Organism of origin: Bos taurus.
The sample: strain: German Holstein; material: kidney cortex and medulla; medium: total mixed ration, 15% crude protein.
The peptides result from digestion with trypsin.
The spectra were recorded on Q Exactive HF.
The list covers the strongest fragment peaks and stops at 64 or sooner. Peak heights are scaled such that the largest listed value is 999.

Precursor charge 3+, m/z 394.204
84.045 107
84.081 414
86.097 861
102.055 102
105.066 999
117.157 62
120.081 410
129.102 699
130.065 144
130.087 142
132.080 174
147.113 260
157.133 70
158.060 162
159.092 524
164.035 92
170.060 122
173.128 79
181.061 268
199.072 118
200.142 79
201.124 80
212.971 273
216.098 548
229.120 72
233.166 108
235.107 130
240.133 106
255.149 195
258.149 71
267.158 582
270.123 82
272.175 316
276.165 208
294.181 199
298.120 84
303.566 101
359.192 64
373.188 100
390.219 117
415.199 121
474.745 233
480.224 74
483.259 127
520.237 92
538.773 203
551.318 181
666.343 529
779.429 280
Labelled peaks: y1 +K 147.113 | y2 +F 294.181 | y4 +EK 551.318 | y4++ 276.165 | y5 +D 666.343 | y6 +L 779.429 | y6++ 390.219 | y7++ +W 483.259 | b2 +SQ 216.098 | y1-H2O 129.102 | y1-NH3 130.087 | y4-H2O++ 267.158 | y7-NH3++ 474.745 | y8-NH3++ 538.773 | b2-NH3 199.072 | int. LD-CO 201.124 | int. LD 229.120 | int. WLD 415.199 | int. DEKF 520.237 | immonium E-H2O 84.045 | immonium K-NH3 84.081 | immonium L/I 86.097 | immonium E 102.055 | immonium F 120.081 | immonium W 159.092
ID: SQWLDEKFK, probability 99%
Explained intensity: 65%
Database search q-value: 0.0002
Taxon: Bos taurus